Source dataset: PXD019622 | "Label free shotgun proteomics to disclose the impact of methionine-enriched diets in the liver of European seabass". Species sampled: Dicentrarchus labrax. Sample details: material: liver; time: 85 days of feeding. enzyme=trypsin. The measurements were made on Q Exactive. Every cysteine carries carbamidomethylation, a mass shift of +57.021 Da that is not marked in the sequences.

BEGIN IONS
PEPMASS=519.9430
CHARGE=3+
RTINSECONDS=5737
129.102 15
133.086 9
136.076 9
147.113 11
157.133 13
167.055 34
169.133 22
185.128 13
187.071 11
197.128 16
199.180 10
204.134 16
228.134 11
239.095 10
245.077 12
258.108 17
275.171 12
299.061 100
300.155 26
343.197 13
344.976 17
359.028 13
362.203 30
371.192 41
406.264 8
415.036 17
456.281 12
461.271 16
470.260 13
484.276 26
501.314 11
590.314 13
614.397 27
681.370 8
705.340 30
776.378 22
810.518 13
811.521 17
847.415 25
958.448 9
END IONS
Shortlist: {"IADAIVQAADEVSAGK": "99%"}
Modified residues: none; Theoretical neutral mass: 1556.8046 Da; Bonds covered: 13 of 15; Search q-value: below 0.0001; From protein: Fumarate hydratase, mitochondrial (fh, A0A8P4K5Y6); Residues: 105-120; Residues the ladder does not order: I1-A2, V6-Q7
Peak annotations:
b4	371.19
y4	362.20
y7	705.34
b3	300.16
b5	484.28
y9	847.42
y8	776.38
int. ADA	258.11
y2	204.13
y5	461.27
y1-H2O	129.10
b2	185.13
a2	157.13
y6	590.31
a4	343.20
y3	275.17
int. DE	245.08
a5	456.28
y1	147.11
int. VQ	228.13
int. AD	187.07
y10-NH3	958.45